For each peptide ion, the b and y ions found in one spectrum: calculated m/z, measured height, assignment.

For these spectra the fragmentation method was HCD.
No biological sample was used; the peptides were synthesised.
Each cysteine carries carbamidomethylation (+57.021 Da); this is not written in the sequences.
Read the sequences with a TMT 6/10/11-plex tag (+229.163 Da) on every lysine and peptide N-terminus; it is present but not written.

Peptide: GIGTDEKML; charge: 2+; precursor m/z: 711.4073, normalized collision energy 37
287.192 54 b1
400.276 38 b2
457.297 14 b3
558.345 15 b4
580.340 64 b7++
620.400 33 y3
645.860 59 b8++
673.372 100 b5
749.443 75 y4
802.414 32 b6
864.470 12 y5
965.518 11 y6
1022.539 48 y7
1135.623 16 y8

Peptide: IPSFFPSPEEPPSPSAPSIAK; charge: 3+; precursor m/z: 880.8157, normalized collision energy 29
343.254 13 b1
372.744 6 y5++
376.276 13 y1
408.263 2 y6++
447.313 10 y2
500.305 7 y8++
527.339 2 b3
543.821 1 y9++
560.397 3 y3
592.348 4 y10++
640.874 100 y11++
647.429 4 y4
674.407 11 b4
744.482 38 y5
815.519 4 y6
818.443 3 y14++
821.476 29 b5
902.551 3 y7
910.486 1 y16++
918.529 1 b6
999.604 21 y8
1005.561 18 b7
1086.636 5 y9
1183.688 12 y10
1231.656 7 b9
1280.741 15 y11
1360.699 40 b10
1641.836 2 b13

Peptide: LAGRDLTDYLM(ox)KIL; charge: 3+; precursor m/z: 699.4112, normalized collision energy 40
132.102 1 y1
245.186 1 y2
314.211 5 b4++
343.254 11 b1
371.724 21 b5++
414.291 5 b2
428.266 2 b6++
471.313 3 b3
478.790 5 b7++
536.303 100 b8++
602.444 14 y3
617.835 14 b9++
674.377 9 b10++
742.441 2 b5
749.479 2 y4
956.573 1 b7
1025.627 1 y6
1071.600 9 b8
1234.663 3 b9
1347.747 2 b10

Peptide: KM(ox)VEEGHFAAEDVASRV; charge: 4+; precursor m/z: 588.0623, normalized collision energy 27
429.237 75 b7+++
432.257 25 y4
478.260 75 b8+++
501.939 100 b9+++
525.618 50 b10+++
531.325 25 y5
546.312 12 b5++
568.632 38 b11+++
574.823 38 b6++
606.975 62 b12+++
643.352 75 b7++
646.352 38 y6
775.394 25 y7
846.432 38 y8
917.469 25 y9